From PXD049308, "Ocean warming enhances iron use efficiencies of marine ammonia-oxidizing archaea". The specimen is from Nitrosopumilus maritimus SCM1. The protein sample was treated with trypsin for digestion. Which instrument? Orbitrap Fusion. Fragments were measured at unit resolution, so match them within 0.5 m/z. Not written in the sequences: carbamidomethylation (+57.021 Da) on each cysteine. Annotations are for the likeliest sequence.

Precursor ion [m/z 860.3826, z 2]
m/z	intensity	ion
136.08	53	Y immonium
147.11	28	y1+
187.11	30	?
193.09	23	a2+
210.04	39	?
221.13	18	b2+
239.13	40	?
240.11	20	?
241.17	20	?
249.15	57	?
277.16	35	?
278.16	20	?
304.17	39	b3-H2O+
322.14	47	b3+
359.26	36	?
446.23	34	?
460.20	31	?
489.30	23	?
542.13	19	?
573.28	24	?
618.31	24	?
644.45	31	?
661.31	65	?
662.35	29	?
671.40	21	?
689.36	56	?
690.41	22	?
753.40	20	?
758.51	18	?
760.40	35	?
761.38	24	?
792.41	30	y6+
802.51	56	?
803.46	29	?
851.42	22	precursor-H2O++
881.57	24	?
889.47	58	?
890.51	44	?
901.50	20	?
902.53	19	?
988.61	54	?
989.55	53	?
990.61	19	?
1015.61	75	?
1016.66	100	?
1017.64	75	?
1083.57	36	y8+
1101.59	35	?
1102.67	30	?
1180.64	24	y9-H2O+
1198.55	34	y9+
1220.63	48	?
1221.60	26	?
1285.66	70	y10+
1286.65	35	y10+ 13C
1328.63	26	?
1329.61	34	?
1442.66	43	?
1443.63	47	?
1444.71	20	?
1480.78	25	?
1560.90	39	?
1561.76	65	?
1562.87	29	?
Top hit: GYTLSDYQNECLEK
Assignment confidence: 99%
Calculated monoisotopic mass: 1718.7458 Da | From protein: Adenosylmethionine-8-amino-7-oxononanoate aminotransferase (bioA, A9A5K7) | Location: 165-178 | Taxon: Nitrosopumilus maritimus | Measured neutral mass: 1718.751 Da